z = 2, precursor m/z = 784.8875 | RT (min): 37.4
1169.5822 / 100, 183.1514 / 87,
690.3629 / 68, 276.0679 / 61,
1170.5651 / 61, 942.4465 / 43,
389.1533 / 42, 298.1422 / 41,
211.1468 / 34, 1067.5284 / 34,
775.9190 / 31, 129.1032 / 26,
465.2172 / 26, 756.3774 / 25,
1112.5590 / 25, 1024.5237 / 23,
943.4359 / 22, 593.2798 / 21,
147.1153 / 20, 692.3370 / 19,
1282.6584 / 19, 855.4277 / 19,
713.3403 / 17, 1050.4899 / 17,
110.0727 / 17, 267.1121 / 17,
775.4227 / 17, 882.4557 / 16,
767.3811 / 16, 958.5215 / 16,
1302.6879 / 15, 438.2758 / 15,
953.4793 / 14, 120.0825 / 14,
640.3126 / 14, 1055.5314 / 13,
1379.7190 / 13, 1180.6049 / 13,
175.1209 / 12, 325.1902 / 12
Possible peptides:
1. DC(cam)LINAAK(carb)TSMSSK: doubtful
Peaks accounted for:
mz,ion
147.1153,y1
640.3126,y6
882.4557,y8
953.4793,y9
1067.5284,y10
1180.6049,y11
276.0679,b2
389.1533,b3
129.1032,y1-H2O
1050.4899,y10-NH3

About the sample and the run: Organism(s): Homo sapiens. Recorded for this sample: strain: HK-2; material: cells. Proteolysis was carried out with trypsin. These are HCD spectra acquired on Q Exactive.